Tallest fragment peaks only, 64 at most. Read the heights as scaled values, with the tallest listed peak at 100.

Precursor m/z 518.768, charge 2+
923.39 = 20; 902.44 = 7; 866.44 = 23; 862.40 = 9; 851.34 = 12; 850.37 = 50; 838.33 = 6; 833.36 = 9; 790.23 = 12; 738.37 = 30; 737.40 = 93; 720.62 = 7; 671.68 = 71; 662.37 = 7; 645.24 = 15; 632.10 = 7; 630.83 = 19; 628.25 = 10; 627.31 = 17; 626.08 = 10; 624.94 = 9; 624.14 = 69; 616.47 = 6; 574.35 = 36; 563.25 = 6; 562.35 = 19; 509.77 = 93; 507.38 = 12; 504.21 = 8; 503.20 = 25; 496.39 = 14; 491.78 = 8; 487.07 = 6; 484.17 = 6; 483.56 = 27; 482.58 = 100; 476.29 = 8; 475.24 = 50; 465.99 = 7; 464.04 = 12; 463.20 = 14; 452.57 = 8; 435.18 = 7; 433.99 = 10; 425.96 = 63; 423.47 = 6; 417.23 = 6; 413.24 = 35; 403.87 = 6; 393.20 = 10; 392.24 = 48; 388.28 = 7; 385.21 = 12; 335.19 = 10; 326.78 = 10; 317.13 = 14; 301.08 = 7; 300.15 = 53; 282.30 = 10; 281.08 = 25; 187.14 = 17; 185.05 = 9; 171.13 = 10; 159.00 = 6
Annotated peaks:
ion	m/z
y2 +C(+57.02)R	335.19
y3 +G	392.24
y5 +TM	624.14
y6 +L	737.40
y7 +I	850.37
y7 2+	425.96
y8 2+ +V	475.24
b2 +SV	187.14
b3 +I	300.15
b4 +L	413.24
b6 +TM	645.24
b8 +GC(+57.02)	862.40
y2-H2O	317.13
y7-NH3	833.36
b5-H2O	496.39
b6-H2O	627.31
a2	159.00
p-H2O 2+	509.77
y3 isotope	393.20
y6 isotope	738.37
y7 isotope	851.34
Best match: SVILTMGC(+57.02)R
Probability: 99%
Close rivals: nothing close
PTMs: carbamidomethylation on C8; Formula: C42H77N13O13S2; Share of listed intensity explained: 53%; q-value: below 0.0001

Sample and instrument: Species: Eubacterium limosum. Sample details: strain: ATCC 8486; genome: CP019962.1; material: cells; treatment: gamma-butyrobetaine as growth substrate; dose: 50 mM; medium: defined anaerobic low salt medium. Proteins were proteolysed with trypsin. The instrument was Orbitrap Fusion. Fragment masses are of low resolution, good to about 0.5 m/z.